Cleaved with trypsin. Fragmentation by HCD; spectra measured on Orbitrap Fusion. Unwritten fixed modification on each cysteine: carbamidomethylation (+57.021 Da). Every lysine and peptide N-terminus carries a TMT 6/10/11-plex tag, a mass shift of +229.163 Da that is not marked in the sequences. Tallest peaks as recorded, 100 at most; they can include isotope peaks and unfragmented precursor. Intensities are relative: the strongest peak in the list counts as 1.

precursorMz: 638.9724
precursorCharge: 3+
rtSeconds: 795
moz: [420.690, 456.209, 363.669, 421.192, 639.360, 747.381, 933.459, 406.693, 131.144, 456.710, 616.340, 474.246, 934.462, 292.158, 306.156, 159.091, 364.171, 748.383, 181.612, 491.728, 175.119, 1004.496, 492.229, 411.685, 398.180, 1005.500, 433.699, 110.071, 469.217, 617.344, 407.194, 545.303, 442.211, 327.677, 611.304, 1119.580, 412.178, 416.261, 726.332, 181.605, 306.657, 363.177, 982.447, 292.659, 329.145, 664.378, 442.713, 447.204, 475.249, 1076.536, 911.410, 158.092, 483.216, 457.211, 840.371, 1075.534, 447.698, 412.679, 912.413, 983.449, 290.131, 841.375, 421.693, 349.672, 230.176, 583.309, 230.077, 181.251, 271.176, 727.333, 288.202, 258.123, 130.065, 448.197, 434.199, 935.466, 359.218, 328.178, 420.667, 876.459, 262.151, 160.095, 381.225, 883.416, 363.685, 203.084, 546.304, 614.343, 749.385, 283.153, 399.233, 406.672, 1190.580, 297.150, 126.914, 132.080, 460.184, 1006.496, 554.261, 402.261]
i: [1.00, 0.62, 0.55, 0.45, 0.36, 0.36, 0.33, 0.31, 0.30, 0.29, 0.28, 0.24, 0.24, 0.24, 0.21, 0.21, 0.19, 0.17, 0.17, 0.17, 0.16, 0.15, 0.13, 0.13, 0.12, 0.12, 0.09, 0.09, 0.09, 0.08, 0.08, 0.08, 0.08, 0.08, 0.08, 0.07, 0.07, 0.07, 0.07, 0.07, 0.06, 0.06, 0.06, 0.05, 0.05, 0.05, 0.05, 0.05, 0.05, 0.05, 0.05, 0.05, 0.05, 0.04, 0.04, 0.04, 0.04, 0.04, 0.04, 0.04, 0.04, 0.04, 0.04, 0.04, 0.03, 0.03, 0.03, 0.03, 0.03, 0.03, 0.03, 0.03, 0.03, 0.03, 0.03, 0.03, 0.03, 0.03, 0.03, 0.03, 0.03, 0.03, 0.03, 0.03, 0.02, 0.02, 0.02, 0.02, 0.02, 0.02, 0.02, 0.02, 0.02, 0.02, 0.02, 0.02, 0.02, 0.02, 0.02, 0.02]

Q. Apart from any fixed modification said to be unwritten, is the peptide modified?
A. No reportable modification.

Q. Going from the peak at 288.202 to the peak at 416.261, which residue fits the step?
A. A difference of 128.059 is observed; it matches glutamine (Q), residue mass 128.059.

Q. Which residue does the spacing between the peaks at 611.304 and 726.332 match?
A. Spacing 115.028 -> aspartate (D), residue mass 115.027.

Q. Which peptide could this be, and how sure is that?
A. EDHDNAAWMAEQLR [99%]

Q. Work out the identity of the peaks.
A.
- imm(H), 110.071
- reporter, 131.144
- y1-17, 158.092
- imm(W), 159.091
- imm(W) isotope, 160.095
- y1, 175.119
- internal MA, 203.084
- internal DN, 230.077
- internal AW, 258.123
- y2-17, 271.176
- y2, 288.202
- b3-18^2+, 297.150
- b3^2+, 306.156
- b3^2+ isotope, 306.657
- internal AEQ, 329.145
- b1, 359.218
- b4^2+, 363.669
- b4^2+ isotope, 364.171
- y3-17, 399.233
- b5-18^2+, 411.685
- b5-17^2+, 412.178
- b5-17^2+ isotope, 412.679
- y3, 416.261
- b5^2+, 420.690
- b5^2+ isotope, 421.192
- b5^2+ 2nd isotope, 421.693
- b6-18^2+, 447.204
- b6-17^2+, 447.698
- b6-17^2+ isotope, 448.197
- b6^2+, 456.209
- b6^2+ isotope, 456.710
- b6^2+ 2nd isotope, 457.211
- internal MAEQ, 460.184
- b2, 474.246
- b2 isotope, 475.249
- b7-17^2+, 483.216
- b7^2+, 491.728
- b7^2+ isotope, 492.229
- y4, 545.303
- y4 isotope, 546.304
- a3, 583.309
- b3, 611.304
- y5, 616.340
- y5 isotope, 617.344
- b4, 726.332
- b4 isotope, 727.333
- y6, 747.381
- y6 isotope, 748.383
- y6 2nd isotope, 749.385
- b5, 840.371
- b5 isotope, 841.375
- a6, 883.416
- b6, 911.410
- b6 isotope, 912.413
- y7, 933.459
- y7 isotope, 934.462
- y7 2nd isotope, 935.466
- b7, 982.447
- b7 isotope, 983.449
- y8, 1004.496
- y8 isotope, 1005.500
- y8 2nd isotope, 1006.496
- y9, 1075.534
- y9 isotope, 1076.536

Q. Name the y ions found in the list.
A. y1, y2, y3, y4, y5, y6, y7, y8 and y9.

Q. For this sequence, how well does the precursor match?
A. We calculate m/z 638.9704, so the error is +3.2 ppm.

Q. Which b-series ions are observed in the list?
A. b1, b2, b3, b4, b5, b6 and b7.